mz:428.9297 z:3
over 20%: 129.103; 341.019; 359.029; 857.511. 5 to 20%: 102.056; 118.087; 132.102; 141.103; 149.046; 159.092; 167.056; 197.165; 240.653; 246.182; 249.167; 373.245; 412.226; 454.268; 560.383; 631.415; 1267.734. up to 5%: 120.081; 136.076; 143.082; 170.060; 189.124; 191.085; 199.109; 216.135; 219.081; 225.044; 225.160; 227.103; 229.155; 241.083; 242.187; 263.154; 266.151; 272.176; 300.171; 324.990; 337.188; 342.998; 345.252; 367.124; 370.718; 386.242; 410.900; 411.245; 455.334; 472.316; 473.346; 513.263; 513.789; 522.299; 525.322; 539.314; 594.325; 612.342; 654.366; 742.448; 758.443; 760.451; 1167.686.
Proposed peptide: KLWPEASKVKV
Posterior probability: 99%
Alternative assignments: none in contention
PTMs: none; Chemical formula: C61H101N15O15; Monoisotopic mass: 1283.7602 Da; Precursor mass error: +5.5 ppm; Intensity explained: 29%; Backbone bonds with an ion: 9 of 10; Measured neutral mass: 1283.767 Da
Annotated peaks: 118.087 = y1 +V, 246.182 = y2 +K, 345.252 = y3 +V, 473.346 = y4 +K, 560.383 = y5 +S, 631.415 = y6 +A, 760.451 = y7 +E, 857.511 = y8 +P, 522.299 = y9++ +W, 242.187 = b2 +KL, 525.322 = b4 +WP, 654.366 = b5 +E, 1167.686 = b10, 229.155 = y2-NH3, 455.334 = y4-H2O, 272.176 = y5-NH3++, 742.448 = y7-H2O, 513.789 = y9-NH3++, 225.160 = b2-NH3, 411.245 = b3-NH3, 386.242 = int. ASKV, 612.342 = int. PEASKV, 102.056 = E immonium, 159.092 = W immonium

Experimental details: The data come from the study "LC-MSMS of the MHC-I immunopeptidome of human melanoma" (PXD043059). The biological material was derived from Homo sapiens. Experimental condition: extract: MHC class I immunoprecipitated peptides. No protease digestion was performed before the peptides were measured. The data come from orbitrap.